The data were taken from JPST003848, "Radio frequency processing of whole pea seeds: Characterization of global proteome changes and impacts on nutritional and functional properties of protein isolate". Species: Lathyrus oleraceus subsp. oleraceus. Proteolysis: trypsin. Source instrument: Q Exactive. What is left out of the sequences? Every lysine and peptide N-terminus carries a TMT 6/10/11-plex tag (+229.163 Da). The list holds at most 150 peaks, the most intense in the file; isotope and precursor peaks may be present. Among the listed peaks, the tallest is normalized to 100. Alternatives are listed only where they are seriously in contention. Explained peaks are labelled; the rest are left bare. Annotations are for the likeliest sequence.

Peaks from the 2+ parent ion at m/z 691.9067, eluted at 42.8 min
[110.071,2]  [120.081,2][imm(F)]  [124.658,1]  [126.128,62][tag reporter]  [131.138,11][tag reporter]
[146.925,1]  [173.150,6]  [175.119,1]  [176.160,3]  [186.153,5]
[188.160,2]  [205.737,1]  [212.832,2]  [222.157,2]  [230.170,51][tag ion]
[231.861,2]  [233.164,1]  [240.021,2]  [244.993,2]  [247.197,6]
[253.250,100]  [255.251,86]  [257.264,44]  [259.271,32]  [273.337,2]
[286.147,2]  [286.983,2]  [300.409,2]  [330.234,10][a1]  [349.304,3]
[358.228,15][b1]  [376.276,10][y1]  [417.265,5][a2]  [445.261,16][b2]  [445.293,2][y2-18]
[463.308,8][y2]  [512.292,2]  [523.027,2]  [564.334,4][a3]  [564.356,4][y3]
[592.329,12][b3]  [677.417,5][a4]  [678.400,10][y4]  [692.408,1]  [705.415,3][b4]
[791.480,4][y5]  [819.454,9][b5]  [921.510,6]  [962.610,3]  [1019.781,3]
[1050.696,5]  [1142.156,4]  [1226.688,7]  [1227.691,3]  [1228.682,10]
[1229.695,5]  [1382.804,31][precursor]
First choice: QSFLNTSK
Posterior probability: 0.99
Competing matches: nothing close
Chemical formula: C56[13C]8H105N13[15N]2O18
Error: +1.3 ppm
Share of listed intensity explained: 44%
Residues whose order the peaks leave open: none